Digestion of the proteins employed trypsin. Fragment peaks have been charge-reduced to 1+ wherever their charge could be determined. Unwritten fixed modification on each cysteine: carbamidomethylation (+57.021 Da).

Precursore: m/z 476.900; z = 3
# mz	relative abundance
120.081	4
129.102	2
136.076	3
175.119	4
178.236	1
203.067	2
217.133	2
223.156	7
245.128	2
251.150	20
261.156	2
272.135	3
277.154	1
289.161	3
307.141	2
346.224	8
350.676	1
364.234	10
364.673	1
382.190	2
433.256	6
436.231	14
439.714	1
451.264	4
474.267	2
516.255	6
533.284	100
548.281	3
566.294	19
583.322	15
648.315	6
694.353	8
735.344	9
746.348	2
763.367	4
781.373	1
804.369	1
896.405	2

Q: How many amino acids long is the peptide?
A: A total of 12 residues.

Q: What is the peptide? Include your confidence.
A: HLLSDQSDPFNR (99%)

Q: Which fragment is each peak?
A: 533.284 -> y4+, 251.150 -> b2+, 566.294 -> b5+, 436.231 -> y3+, 364.234 -> b3+, 735.344 -> y6+, 346.224 -> b3-H2O+, 694.353 -> b6+, 223.156 -> a2+, 648.315 -> y5+, 433.256 -> b4-H2O+, 516.255 -> y4-NH3+, 175.119 -> y1+, 120.081 -> imm F, 763.367 -> b7-H2O+, 451.264 -> b4+, 289.161 -> y2+, 548.281 -> b5-H2O+, 272.135 -> y2-NH3+, 217.133 -> b4-H2O++, 203.067 -> internal SD, 896.405 -> b8+, 245.128 -> internal PF, 382.190 -> b7-H2O++